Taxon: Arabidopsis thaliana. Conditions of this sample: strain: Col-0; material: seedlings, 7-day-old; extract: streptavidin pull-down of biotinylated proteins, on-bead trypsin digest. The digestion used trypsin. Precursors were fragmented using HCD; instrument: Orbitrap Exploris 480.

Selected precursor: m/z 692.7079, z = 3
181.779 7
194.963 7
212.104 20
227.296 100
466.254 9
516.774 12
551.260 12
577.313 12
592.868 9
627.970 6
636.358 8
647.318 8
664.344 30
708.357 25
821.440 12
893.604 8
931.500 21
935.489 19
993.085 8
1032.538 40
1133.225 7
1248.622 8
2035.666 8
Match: DLGHQLPIGLPNIMMAVTR (very high)
Modifications: none
Calculated monoisotopic mass: 2075.1020 Da
Explained intensity: 55%
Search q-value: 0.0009
Source protein: Oil body-associated protein 1A (OBAP1A, Q9ZVY7)
Termini: one end was not made by the enzyme
Labelled peaks: b4²⁺ at 212.104; b9²⁺ at 466.254; y9²⁺ at 516.774; b5 at 551.260; y5 at 577.313; b6-NH3 at 647.318; b6 at 664.344; y6 at 708.357; y7 at 821.440; b9 at 931.500; y8 at 935.489; y9 at 1032.538